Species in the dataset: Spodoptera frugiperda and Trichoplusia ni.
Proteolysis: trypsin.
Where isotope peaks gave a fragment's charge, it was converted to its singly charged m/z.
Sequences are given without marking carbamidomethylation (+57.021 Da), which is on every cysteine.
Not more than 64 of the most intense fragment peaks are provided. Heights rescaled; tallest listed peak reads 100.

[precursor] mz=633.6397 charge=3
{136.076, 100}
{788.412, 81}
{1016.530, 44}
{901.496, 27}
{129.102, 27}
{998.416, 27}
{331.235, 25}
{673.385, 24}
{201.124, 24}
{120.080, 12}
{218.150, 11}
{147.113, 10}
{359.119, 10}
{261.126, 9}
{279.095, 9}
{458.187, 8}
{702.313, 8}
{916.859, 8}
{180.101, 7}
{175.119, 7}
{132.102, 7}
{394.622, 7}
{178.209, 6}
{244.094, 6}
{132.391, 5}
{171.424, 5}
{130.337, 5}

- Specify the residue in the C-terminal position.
  K, that is, lysine.

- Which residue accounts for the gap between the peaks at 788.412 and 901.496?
  That is a gap of 113.084, so it matches leucine or isoleucine (L/I) (residue mass 113.084).

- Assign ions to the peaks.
  147.113 (y1), 218.150 (y2), 331.235 (y3), 673.385 (y6), 788.412 (y7), 901.496 (y8), 1016.530 (y9), 261.126 (b2), 998.416 (b9), 129.102 (y1-18), 201.124 (y2-17), 702.313 (b7-18), 244.094 (internal EN), 279.095 (internal YD), 359.119 (internal DEN), 458.187 (internal DENV), 136.076 (Y immonium)

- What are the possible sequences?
  LM[Oxidation]GVSESYDLDENVLAK
Conf.: 0.99
Other candidates: none

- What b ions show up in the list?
  b2 and b9.